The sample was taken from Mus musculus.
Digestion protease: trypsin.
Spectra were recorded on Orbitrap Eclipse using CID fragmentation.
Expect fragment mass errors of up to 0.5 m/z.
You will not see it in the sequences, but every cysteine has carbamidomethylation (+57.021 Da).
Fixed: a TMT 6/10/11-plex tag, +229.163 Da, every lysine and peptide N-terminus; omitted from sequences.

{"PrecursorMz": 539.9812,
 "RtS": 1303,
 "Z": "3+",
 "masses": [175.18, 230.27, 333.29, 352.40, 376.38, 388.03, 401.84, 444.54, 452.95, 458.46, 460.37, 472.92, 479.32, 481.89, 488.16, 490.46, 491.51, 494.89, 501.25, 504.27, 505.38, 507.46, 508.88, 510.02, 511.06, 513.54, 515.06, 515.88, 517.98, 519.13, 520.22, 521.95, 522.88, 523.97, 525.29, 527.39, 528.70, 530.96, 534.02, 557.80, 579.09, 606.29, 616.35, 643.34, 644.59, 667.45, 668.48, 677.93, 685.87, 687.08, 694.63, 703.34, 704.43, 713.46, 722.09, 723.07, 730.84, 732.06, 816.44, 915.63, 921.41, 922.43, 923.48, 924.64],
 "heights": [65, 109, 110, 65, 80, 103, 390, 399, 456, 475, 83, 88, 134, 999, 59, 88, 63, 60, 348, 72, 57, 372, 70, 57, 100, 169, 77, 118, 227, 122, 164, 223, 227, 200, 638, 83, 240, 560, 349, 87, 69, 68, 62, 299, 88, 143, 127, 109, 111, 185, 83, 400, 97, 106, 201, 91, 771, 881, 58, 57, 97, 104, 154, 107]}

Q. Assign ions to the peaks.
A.
- 175.18: y1
- 333.29: y3
- 352.40: y7++
- 401.84: b3++
- 458.46: b4++
- 472.92: y9++
- 534.02: prec-H2O+++
- 579.09: b7++
- 606.29: y6
- 643.34: b8++
- 677.93: b9-H2O++
- 687.08: b9++
- 703.34: y7
- 704.43: y7 isotope
- 713.46: b10-H2O++
- 816.44: y8
- 915.63: b4

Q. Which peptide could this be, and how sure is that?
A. KSQLPGSESAR
How sure: confident

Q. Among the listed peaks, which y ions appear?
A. y1, y3, y6, y7, y8 and y9.

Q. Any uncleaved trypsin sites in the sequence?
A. 1 skipped, after K1.

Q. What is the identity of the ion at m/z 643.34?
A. At m/z 643.34 the ion is b8++, which denotes the first 8 residues (KSQLPGSE), charge 2+.